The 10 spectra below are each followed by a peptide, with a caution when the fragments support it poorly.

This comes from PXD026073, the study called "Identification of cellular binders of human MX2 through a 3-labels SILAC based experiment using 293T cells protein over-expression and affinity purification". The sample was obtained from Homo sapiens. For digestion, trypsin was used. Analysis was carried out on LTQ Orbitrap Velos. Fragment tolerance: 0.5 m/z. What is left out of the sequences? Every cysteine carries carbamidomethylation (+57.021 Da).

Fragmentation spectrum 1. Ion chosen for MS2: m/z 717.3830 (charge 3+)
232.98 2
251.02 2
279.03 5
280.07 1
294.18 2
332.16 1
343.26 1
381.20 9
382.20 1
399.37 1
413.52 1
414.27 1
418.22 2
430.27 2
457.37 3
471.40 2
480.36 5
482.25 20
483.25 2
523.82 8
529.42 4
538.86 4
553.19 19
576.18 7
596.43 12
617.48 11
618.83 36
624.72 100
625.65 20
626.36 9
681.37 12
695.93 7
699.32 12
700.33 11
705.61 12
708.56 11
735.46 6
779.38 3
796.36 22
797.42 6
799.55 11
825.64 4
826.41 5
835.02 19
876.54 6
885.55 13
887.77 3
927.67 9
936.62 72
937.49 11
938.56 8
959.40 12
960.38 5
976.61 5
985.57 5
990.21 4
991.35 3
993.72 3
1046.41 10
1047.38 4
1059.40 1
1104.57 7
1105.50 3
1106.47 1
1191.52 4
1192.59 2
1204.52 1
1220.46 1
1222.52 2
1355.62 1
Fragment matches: 294.18 y2 +LR[Label:13C(6)], 381.20 y3 +S, 482.25 y4 +T, 553.19 y5 +A, 681.37 y6 +Q, 796.36 y7 +D, 959.40 y8 +Y, 480.36 y8 2+, 1046.41 y9 +S, 523.82 y9 2+, 936.62 y17 2+, 624.72 y17 3+, 279.03 b2 +YD, 576.18 b5 +PSL, 1104.57 b10, 1191.52 b11 +S, 596.43 b11 2+, 735.46 b13 2+ +YD, 799.55 b14 2+ +Q, 835.02 b15 2+ +A, 885.55 b16 2+ +T, 927.67 y17-H2O 2+, 618.83 y17-H2O 3+, 876.54 b16-H2O 2+, 976.61 b18-H2O 2+, 251.02 a2, 382.20 y3 iso1, 483.25 y4 iso1, 797.42 y7 iso1, 960.38 y8 iso1, 1047.38 y9 iso1, 1105.50 b10 iso1, 1192.59 b11 iso1
Peptide call: YDPSLK[Label:2H(4)]PLSVSYDQATSLR[Label:13C(6)]
Match probability: 0.99
Modifications: a SILAC label on K6 and a heavy SILAC label on R19
Monoisotopic mass: 2149.1300 Da
Error: -1.3 ppm
Cleavages seen: 10 of 18

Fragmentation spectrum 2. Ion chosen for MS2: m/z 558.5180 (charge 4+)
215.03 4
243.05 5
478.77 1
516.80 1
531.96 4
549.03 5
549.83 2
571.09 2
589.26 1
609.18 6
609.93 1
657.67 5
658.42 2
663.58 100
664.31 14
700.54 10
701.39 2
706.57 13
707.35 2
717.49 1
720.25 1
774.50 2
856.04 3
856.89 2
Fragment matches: 856.04 y14 2+, 663.58 y16 3+ +YN[Deamidated], 706.57 y17 3+ +E, 243.05 b2 +LE, 215.03 a2
Peptide call: LEYN[Deamidated]YNSHNVYIMADKQK
Match probability: 0.45
Other candidates: LEYNYNSHNVYIMADKQK at M+1 (0.30); LEYNYN[Deamidated]SHNVYIMADKQK (0.15); LEYNYNSHN[Deamidated]VYIMADKQK (0.05)

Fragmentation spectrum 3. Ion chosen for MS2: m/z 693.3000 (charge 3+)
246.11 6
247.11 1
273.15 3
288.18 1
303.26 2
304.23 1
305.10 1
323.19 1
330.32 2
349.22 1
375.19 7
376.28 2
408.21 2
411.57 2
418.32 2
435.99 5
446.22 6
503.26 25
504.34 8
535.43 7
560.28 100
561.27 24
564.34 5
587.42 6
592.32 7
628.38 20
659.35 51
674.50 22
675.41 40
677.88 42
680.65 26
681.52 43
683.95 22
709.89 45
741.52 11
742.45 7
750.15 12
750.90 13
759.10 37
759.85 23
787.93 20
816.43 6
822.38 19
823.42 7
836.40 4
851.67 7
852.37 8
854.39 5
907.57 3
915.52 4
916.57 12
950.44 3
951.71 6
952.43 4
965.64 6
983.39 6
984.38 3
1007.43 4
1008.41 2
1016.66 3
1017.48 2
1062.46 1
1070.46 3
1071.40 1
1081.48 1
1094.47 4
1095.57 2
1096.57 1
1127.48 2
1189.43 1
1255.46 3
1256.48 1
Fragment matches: -
Peptide call: unidentified

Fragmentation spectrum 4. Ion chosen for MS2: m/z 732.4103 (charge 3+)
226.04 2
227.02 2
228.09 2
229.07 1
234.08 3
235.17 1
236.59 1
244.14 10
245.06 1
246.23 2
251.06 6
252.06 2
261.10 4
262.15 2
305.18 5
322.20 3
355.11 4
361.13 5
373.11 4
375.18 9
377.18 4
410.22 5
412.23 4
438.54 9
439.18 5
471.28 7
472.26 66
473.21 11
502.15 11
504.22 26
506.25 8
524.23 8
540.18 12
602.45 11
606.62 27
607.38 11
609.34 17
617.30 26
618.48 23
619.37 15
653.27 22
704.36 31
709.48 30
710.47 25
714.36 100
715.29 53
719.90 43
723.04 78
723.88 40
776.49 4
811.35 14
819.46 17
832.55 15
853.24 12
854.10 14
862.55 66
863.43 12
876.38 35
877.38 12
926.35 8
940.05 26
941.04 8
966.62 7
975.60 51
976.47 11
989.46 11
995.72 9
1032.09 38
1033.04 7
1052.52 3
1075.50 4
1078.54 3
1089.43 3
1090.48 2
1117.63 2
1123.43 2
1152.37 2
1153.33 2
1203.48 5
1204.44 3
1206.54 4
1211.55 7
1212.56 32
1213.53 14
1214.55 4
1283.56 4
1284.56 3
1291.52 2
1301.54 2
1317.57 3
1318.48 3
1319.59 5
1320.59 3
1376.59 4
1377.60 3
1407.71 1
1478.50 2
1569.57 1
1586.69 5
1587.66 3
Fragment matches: 375.18 y3 +PPR[Label:13C(6)], 472.26 y4 +P, 609.34 y5 +H, 305.18 y5 2+, 819.46 y7 +PI, 410.22 y7 2+, 876.38 y8 +G, 989.46 y9 +L, 1117.63 y10 +Q, 832.55 y16 2+, 940.05 y18 2+ +SQ, 975.60 y19 2+ +A, 1032.09 y20 2+ +L, 246.23 b2 +K[Label:2H(4)]L, 704.36 b7, 1078.54 b11, 540.18 b11 2+, 1206.54 b12 +Q, 1319.59 b13 +L, 1376.59 b14 +G, 1586.69 b16 +PI, 862.55 b17 2+ +H, 261.10 y2-NH3, 966.62 y19-H2O 2+, 504.22 a5, 473.21 y4 iso1, 877.38 y8 iso1, 1320.59 b13 iso1, 1377.60 b14 iso1, 1587.66 b16 iso1
Peptide call: K[Label:2H(4)]LASQGDSISSQLGPIHPPPR[Label:13C(6)]
Match probability: 0.99
Modifications: a SILAC label on K1 and a heavy SILAC label on R21
Monoisotopic mass: 2194.2104 Da
Error: -0.6 ppm
Cleavages seen: 12 of 20

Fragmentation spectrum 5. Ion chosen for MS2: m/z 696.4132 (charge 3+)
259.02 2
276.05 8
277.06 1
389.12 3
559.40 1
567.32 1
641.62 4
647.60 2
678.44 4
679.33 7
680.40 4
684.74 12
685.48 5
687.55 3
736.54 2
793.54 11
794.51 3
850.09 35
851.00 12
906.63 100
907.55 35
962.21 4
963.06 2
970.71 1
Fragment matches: 559.40 y4, 679.33 y11 2+, 793.54 y13 2+ +ND, 850.09 y14 2+ +L, 906.63 y15 2+ +I, 276.05 b2 +FQ, 389.12 b3 +I
Peptide call: FQILNDEIITILDK[Label:2H(4)]YLK[Label:2H(4)]
Match probability: 0.90
Modifications: a SILAC label on K14 and a SILAC label on K17
Monoisotopic mass: 2086.2166 Da
Error: +0.6 ppm
Cleavages seen: 5 of 16

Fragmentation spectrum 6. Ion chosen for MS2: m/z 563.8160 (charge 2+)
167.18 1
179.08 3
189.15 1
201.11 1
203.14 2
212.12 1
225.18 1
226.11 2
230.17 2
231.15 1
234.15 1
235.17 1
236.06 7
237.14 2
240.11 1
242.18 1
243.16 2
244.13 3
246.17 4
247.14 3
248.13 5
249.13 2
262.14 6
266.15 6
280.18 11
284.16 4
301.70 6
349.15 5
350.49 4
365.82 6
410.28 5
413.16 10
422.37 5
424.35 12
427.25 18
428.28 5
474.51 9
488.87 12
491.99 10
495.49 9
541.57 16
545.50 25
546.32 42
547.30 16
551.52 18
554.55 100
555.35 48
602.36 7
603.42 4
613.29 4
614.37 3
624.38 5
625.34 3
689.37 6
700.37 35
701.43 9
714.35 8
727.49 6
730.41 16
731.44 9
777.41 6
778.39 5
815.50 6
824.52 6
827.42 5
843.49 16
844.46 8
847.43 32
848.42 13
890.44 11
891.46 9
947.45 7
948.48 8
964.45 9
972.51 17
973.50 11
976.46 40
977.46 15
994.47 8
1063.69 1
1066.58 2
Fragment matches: 280.18 y2 +EK[Label:2H(4)], 427.25 y3 +F, 613.29 y5 +GE, 714.35 y6 +T, 827.42 y7 +L, 964.45 y8 +H, 413.16 b3 +R[Label:13C(6)]HL, 700.37 b6 +TGE, 847.43 b7 +F, 424.35 b7 2+, 976.46 b8 +E, 488.87 b8 2+, 262.14 y2-H2O, 410.28 y3-NH3, 947.45 y8-NH3, 948.48 a8, 554.55 precursor-H2O 2+, 428.28 y3 iso1, 701.43 b6 iso1, 848.42 b7 iso1, 977.46 b8 iso1
Peptide call: R[Label:13C(6)]HLTGEFEK[Label:2H(4)]
Match probability: 0.99
Modifications: a heavy SILAC label on R1 and a SILAC label on K9
Monoisotopic mass: 1125.6176 Da
Error: -0.1 ppm
Cleavages seen: 7 of 8

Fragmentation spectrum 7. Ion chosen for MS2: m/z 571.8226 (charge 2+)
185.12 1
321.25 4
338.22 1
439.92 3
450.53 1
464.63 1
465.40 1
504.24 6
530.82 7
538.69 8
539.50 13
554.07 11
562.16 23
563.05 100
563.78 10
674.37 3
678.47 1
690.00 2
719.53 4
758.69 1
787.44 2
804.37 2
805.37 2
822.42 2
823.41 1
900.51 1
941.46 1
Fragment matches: 185.12 y1 +R[Label:13C(6)15N(4)], 321.25 y2 +K[Label:13C(6)15N(2)], 674.37 y5 +HSE, 787.44 y6 +L, 822.42 b7, 338.22 b3-H2O, 804.37 b7-H2O, 805.37 b7-NH3, 941.46 b8-NH3, 563.05 precursor-H2O 2+, 563.78 precursor-NH3 2+
Peptide call: QNLLHSEK[Label:13C(6)15N(2)]R[Label:13C(6)15N(4)]
Match probability: 0.90
Modifications: a heavy SILAC label on K8 and a heavy SILAC label on R9
Monoisotopic mass: 1141.6323 Da
Error: -1.4 ppm
Cleavages seen: 4 of 8

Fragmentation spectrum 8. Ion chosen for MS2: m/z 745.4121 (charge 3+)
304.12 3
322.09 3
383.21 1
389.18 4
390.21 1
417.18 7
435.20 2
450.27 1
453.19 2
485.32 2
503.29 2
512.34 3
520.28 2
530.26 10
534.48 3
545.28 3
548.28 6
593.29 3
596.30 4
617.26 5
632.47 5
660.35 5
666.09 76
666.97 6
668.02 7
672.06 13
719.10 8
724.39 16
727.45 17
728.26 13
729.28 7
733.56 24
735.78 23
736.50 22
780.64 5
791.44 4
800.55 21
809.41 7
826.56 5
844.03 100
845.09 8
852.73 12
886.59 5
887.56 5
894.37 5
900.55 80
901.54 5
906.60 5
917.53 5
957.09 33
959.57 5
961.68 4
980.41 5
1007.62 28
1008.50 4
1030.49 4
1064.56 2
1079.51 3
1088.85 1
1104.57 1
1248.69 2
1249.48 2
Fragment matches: 826.56 y7, 593.29 y10 2+ +EMV, 735.78 y13 2+ +GID, 800.55 y14 2+ +E, 844.03 y15 2+ +S, 900.55 y16 2+ +L, 957.09 y17 2+ +L, 1007.62 y18 2+ +T, 672.06 y18 3+, 322.09 b3 +GYT, 435.20 b4 +L, 548.28 b5 +L, 733.56 b14 2+, 666.09 y18-H2O 3+, 304.12 b3-H2O, 417.18 b4-H2O, 530.26 b5-H2O, 617.26 b6-H2O, 724.39 b14-H2O 2+
Peptide call: GYTLLSEGIDEMVGIIYK[Label:2H(4)]PK[Label:2H(4)]
Match probability: 0.90
Modifications: a SILAC label on K18 and a SILAC label on K20
Monoisotopic mass: 2233.2156 Da
Error: -0.5 ppm
Cleavages seen: 9 of 19

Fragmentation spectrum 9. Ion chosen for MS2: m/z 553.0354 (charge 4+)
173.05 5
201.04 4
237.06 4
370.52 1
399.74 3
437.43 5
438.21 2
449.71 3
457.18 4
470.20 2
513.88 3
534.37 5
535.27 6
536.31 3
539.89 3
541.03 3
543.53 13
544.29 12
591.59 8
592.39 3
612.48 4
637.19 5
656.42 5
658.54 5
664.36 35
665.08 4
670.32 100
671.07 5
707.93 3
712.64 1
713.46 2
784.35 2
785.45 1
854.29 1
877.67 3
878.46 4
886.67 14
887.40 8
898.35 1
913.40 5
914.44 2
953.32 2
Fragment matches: 543.53 y4, 656.42 y5 +I, 670.32 y11 2+, 535.27 b10 2+, 713.46 b13 2+ +VEQ
Peptide call: VQTANEVKQAVEQQIQSH[Oxidation]R
Match probability: 0.35

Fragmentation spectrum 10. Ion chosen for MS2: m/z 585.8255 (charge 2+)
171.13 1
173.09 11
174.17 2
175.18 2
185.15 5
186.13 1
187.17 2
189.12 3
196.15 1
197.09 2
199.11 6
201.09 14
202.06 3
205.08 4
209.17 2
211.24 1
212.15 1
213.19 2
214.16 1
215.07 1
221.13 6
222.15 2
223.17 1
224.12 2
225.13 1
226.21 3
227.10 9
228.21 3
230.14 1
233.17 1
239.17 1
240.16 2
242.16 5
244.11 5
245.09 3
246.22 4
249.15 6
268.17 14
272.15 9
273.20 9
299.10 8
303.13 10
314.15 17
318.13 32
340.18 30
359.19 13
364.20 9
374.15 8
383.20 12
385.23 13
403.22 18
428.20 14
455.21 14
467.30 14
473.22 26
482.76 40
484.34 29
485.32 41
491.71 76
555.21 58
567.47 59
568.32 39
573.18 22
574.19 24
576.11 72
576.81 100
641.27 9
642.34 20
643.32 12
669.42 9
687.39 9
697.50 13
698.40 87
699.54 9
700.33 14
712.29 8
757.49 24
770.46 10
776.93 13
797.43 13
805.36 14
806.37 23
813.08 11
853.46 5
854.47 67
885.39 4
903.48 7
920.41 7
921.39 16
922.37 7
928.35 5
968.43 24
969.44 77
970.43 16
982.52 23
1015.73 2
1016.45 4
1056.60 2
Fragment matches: 268.17 y2 +LK[Label:13C(6)15N(2)], 383.20 y3 +D, 484.34 y4 +T, 698.40 y6 +TL, 797.43 y7 +V, 854.47 y8 +G, 982.52 y9 +Q, 491.71 y9 2+, 189.12 b2 +ST, 374.15 b4 +QG, 473.22 b5 +V, 574.19 b6 +T, 687.39 b7 +L, 903.48 b9 +TD, 1016.45 b10 +L, 299.10 b3-H2O, 455.21 b5-H2O, 669.42 b7-H2O, 770.46 b8-H2O, 885.39 b9-H2O, 576.81 precursor-H2O 2+, 699.54 y6 iso1
Peptide call: STQGVTLTDLK[Label:13C(6)15N(2)]
Match probability: 0.99
Modifications: a heavy SILAC label on K11
Monoisotopic mass: 1169.6383 Da
Error: -1.6 ppm
Cleavages seen: 9 of 10